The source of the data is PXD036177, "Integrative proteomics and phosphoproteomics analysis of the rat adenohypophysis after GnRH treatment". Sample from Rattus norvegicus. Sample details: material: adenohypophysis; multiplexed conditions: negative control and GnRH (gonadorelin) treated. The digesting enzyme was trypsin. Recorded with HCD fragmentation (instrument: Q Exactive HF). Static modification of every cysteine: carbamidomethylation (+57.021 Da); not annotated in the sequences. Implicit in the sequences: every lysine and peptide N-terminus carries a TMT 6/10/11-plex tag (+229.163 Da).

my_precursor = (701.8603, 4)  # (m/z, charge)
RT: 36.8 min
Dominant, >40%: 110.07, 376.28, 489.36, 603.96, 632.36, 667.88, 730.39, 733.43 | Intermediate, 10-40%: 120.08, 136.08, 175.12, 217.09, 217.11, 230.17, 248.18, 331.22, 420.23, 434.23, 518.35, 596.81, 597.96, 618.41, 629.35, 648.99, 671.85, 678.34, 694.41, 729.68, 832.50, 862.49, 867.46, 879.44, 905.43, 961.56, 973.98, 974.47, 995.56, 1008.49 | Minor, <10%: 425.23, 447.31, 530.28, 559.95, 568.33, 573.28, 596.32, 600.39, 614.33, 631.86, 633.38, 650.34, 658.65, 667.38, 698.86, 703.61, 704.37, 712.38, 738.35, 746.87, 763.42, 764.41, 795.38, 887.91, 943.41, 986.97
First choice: ENGVTHPIDYHTTDYVDEIK
Assignment confidence: 0.99
Modified residues: only the fixed ones
Molecular formula: C119[13C]8H192N28[15N]2O41
Calculated mass: 2803.4070 Da
Mass error: +1.8 ppm
Bonds covered: 13 of 19
Protein's organism: Rattus norvegicus
Measured neutral mass: 2803.412 Da
Order not fixed by the main ion series: E1-G3, P7-D9, T12-D14
Ion assignments:
m/z 376.28: y1
m/z 489.36: y2
m/z 618.41: y3
m/z 733.43: y4
m/z 832.50: y5
m/z 995.56: y6
m/z 530.28: b3
m/z 629.35: b4
m/z 730.39: b5
m/z 867.46: b6
m/z 434.23: b6²⁺
m/z 596.81: b9²⁺
m/z 678.34: b10²⁺
m/z 746.87: b11²⁺
m/z 905.43: b14²⁺
m/z 603.96: b14³⁺
m/z 986.97: b15²⁺
m/z 729.68: b17³⁺
m/z 600.39: y3-H2O
m/z 712.38: b5-H2O
m/z 425.23: b6-H2O²⁺
m/z 331.22: a1
m/z 110.07: Imm-H
m/z 136.08: Imm-Y
m/z 230.17: tag ion